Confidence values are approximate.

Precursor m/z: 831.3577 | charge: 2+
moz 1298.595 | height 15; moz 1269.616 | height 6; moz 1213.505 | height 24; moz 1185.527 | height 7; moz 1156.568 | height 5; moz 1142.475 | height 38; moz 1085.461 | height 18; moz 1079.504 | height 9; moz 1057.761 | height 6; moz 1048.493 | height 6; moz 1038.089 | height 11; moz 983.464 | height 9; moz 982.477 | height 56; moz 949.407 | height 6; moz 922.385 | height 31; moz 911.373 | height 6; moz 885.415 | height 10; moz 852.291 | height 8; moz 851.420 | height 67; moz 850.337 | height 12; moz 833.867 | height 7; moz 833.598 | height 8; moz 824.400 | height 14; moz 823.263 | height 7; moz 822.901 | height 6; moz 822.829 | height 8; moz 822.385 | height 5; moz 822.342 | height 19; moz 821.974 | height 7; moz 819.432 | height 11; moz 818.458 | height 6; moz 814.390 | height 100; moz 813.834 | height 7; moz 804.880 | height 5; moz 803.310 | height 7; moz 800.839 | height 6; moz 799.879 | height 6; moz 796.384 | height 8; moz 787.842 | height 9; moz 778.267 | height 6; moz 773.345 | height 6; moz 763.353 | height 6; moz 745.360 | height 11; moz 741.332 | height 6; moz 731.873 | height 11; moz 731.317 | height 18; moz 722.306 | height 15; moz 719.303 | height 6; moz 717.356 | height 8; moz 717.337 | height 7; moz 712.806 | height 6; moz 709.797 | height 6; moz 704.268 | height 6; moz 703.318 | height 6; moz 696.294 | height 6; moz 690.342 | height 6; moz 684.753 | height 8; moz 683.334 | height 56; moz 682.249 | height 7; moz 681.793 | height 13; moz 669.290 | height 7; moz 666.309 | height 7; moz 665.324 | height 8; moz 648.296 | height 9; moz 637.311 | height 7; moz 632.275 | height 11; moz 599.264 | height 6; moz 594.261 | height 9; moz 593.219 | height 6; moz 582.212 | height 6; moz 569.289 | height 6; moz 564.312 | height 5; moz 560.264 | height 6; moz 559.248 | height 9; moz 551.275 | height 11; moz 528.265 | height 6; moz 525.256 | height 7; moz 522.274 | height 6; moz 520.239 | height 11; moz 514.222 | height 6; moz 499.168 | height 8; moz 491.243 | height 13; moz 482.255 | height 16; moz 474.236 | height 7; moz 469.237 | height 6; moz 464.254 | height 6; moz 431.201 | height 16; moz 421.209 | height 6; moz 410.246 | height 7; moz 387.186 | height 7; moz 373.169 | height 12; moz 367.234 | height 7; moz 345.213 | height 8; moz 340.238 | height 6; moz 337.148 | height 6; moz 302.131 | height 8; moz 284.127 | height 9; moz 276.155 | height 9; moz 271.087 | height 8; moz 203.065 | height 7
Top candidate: AETFAGYDC(cam)TNSPTK (secure, 99%)
Chemical formula: C70H104N18O27S; Precursor mass error: -1.8 ppm; Backbone bonds with an ion: 7 of 14; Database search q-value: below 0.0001; Source protein: Rho guanine nucleotide exchange factor 18 (ARHGEF18, Q6ZSZ5); Position in protein: 910-924; Observed mass: 1660.701 Da; Residues the ladder does not order: A1-E2, D8-S12, P13-K15
Fragment matches: y3 = 345.21; y8 = 922.39; y9 = 1085.46; y10 = 1142.48; y11 = 1213.51; y13^2+ = 731.32; b3 = 302.13; b5 = 520.24; b3-H2O = 284.13; b4-H2O = 431.20; b6-H2O = 559.25; b7-H2O = 722.31; precursor-H2O^2+ = 822.34

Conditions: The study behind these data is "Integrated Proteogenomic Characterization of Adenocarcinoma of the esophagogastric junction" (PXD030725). Organism(s): Homo sapiens. Recorded for this sample: material: esophagogastric junction tissue. Protease for the digest: trypsin. Instrument used: autoflex.